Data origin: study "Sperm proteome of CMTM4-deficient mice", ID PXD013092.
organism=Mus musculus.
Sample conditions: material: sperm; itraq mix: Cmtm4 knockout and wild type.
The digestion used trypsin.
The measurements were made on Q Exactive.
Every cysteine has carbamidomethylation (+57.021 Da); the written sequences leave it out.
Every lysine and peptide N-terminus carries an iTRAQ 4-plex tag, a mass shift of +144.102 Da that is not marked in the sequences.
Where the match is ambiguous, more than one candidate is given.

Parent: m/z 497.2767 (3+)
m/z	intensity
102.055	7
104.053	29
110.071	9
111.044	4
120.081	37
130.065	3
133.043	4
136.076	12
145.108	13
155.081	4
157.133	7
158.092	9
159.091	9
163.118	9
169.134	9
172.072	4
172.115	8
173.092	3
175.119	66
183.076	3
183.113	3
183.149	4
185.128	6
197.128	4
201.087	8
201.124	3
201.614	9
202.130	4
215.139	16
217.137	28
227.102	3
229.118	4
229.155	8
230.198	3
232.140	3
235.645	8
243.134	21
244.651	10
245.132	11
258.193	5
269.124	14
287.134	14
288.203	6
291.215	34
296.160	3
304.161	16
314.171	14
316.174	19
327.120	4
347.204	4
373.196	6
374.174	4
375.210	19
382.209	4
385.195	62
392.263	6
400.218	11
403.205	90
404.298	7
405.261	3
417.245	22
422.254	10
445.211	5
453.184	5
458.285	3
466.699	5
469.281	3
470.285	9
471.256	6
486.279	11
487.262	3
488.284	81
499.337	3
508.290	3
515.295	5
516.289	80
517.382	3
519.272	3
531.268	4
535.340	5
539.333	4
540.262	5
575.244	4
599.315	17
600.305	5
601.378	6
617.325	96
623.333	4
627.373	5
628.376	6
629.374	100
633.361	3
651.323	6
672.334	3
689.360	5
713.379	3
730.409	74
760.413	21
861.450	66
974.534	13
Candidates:
1) GNSIIMLEALER - secure
Modifications: only the fixed ones | Molecular formula: C61[13C]3H112N17[15N]O20S | Theoretical neutral mass: 1488.8092 Da | Error: -0.6 ppm | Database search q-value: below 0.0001 | Protein match: Small nuclear ribonucleoprotein G (Snrpg, P62309) | Species: Mus musculus | Precursor neutral mass: 1488.808 Da
Fragment annotation: {"629.374": "b5", "617.325": "y5", "403.205": "b3", "488.284": "y4", "516.289": "b4", "730.409": "y6", "861.450": "y7", "175.119": "y1", "385.195": "b3-H2O", "104.053": "Imm-M", "217.137": "internal IM-CO", "417.245": "y3", "760.413": "b6", "243.134": "internal LE", "316.174": "b2", "375.210": "a3", "599.315": "y5-H2O", "304.161": "y2", "215.139": "internal LE-CO", "314.171": "internal LEA", "287.134": "y2-NH3", "974.534": "y8", "145.108": "cleaved tag", "400.218": "y3-NH3", "245.132": "internal IM", "158.092": "y1-NH3", "201.087": "internal EA", "102.055": "Imm-E", "157.133": "internal AL-CO", "471.256": "y4-NH3", "185.128": "internal AL", "601.378": "a5", "445.211": "internal MLEA", "374.174": "internal MLE", "202.130": "b1", "201.124": "internal SI", "296.160": "internal LEA-H2O", "487.262": "internal IMLE", "173.092": "internal EA-CO", "183.113": "internal SI-H2O", "183.076": "internal EA-H2O", "713.379": "y6-NH3"}